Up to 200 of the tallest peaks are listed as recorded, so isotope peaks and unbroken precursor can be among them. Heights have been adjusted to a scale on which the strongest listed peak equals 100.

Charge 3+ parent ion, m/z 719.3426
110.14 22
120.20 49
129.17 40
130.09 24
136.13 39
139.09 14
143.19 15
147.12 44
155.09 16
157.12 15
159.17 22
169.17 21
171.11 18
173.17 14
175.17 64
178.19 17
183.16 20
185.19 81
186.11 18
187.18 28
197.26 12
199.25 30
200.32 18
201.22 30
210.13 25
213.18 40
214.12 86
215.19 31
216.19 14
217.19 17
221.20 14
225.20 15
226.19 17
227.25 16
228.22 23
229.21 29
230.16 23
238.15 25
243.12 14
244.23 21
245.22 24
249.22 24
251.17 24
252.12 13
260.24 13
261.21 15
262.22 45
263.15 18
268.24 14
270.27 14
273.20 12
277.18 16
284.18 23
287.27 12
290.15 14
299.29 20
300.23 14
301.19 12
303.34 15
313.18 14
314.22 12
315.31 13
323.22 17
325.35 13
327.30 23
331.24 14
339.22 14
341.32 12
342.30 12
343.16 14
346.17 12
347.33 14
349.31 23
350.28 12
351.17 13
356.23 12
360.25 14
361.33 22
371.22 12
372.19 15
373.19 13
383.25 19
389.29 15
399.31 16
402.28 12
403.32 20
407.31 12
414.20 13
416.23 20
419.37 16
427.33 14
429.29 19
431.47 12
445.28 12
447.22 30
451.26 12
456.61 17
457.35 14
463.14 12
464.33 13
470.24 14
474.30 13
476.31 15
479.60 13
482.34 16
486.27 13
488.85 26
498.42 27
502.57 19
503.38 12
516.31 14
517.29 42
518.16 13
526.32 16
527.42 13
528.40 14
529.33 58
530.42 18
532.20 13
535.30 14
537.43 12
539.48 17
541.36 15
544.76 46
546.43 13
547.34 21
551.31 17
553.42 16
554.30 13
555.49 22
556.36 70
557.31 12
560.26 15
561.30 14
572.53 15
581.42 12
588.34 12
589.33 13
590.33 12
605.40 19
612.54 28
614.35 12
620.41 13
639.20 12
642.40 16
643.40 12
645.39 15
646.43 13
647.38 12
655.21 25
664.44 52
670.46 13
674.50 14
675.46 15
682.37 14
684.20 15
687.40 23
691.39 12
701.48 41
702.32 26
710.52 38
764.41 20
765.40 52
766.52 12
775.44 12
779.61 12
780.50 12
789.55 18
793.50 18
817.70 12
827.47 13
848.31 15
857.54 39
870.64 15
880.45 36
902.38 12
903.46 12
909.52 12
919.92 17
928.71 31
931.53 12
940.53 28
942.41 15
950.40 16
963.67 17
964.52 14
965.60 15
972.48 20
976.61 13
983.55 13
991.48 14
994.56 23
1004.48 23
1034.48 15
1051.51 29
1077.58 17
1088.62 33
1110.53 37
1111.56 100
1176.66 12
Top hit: VLERPM(ox)DFTGNDTFNLDR
How sure: high
Theoretical neutral mass: 2155.0004 Da | Explained intensity: 16% | Bond coverage: 12 of 17 | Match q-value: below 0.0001 | Order not shown by the fragments: V1-L2, E3-D7
Assignments:
  175.17 y1 +R
  290.15 y2 +D
  403.32 y3 +L
  517.29 y4 +N
  664.44 y5 +F
  765.40 y6 +T
  880.45 y7 +D
  994.56 y8 +N
  1051.51 y9 +G
  526.32 y9^2
  972.48 y16^2
  213.18 b2 +VL
  857.54 b7
  1004.48 b8 +F
  553.42 b9^2 +T
  991.48 b17^2
  185.19 a2
  120.20 immonium F
  518.16 y4 M+1
  766.52 y6 M+1

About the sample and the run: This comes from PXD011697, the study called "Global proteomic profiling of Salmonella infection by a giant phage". Sample source (organism): Salmonella phage SPN3US. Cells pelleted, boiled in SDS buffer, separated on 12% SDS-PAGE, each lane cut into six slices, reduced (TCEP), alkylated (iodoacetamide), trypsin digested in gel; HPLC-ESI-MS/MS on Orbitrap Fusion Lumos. The sample: material: cells; medium: M9CA medium with glucose. Digested with trypsin. Measured on Orbitrap Fusion Lumos. Fragment masses are of low resolution, good to about 0.5 m/z.